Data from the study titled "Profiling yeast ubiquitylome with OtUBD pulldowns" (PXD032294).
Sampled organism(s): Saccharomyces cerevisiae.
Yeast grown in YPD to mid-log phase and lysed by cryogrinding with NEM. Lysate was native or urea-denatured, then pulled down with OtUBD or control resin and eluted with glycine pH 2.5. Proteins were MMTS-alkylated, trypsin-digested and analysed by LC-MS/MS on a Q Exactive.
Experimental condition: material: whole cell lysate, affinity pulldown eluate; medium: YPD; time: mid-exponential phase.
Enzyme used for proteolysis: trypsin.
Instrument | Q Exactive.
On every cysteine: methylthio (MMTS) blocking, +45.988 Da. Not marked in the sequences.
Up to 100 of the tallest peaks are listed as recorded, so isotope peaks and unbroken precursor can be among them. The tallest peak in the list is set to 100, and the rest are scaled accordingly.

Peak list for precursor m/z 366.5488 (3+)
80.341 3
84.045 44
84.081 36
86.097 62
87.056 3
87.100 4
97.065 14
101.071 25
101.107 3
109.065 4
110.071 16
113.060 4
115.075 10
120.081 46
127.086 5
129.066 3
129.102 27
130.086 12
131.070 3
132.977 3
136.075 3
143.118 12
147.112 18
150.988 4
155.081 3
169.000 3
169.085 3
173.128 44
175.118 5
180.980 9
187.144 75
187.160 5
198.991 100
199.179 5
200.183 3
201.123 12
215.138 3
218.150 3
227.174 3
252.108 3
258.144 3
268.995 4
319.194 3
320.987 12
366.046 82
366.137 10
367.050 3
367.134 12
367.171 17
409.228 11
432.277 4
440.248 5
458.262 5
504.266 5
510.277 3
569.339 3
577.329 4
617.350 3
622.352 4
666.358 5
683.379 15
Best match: TLSLNHLTAK, very strong, 99%
Elemental formula: C48H84N14O15 | Calculated monoisotopic mass: 1096.6241 Da | Intensity explained: 36% | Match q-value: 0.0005 | Source protein: N-glycosylation protein EOS1 (EOS1, P53938) | Residues: 33-42 | Neutral mass: 1096.625 Da
Assignments: y(1) 147.11; y(2) 218.15; y(3) 319.19; y(4) 432.28; y(5) 569.34; y(6) 683.38; b(2) 215.14; b(6) 666.36; y(1)-H2O 129.10; y(1)-NH3 130.09; y(2)-NH3 201.12; a(2) 187.14; imm K-NH3 84.08; imm L/I 86.10; imm N 87.06; imm K 101.11; imm H 110.07; imm L/I M+1 87.10